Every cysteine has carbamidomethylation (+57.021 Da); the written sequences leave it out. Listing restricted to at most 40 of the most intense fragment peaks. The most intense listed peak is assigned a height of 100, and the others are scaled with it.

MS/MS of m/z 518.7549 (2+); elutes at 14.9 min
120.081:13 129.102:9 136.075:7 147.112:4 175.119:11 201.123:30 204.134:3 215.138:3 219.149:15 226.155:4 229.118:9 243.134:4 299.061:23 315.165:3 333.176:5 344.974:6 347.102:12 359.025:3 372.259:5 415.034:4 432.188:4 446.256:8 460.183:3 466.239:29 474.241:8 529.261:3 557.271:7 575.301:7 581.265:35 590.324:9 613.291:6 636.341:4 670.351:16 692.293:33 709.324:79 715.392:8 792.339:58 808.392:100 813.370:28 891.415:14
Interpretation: DIVQDYQR
Conf.: 99%
Alternative assignments: n/a
Molecular formula: C44H69N13O16; Bond coverage: 5 of 7; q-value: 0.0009; Source protein: Mitochondrial NADH:ubiquinone oxidoreductase 19 kDa subunit (CHLRE_02g100200v5, Q6QAY1); Position in protein: 134-141; Species: Chlamydomonas reinhardtii; Order not fixed by the main ion series: D1-I2, Y6-Q7
Fragment annotation:
| m/z | ion |
|---|---|
| 175.119 | y1+ |
| 466.239 | y3+ |
| 581.265 | y4+ |
| 709.324 | y5+ |
| 808.392 | y6+ |
| 229.118 | b2+ |
| 692.293 | y5-NH3+ |
| 201.123 | a2+ |
| 136.075 | immonium Y |
Likely also present: FVGCEIEGK (2+), giving y1+ 147.112, y2+ 204.134, y3+ 333.176, y4+ 446.256, y5+ 575.301, y8+ 891.415

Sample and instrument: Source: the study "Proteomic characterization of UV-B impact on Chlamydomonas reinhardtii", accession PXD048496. The sample was obtained from Chlamydomonas reinhardtii. Digestion was done with trypsin. Tandem mass spectra were obtained on Q Exactive HF.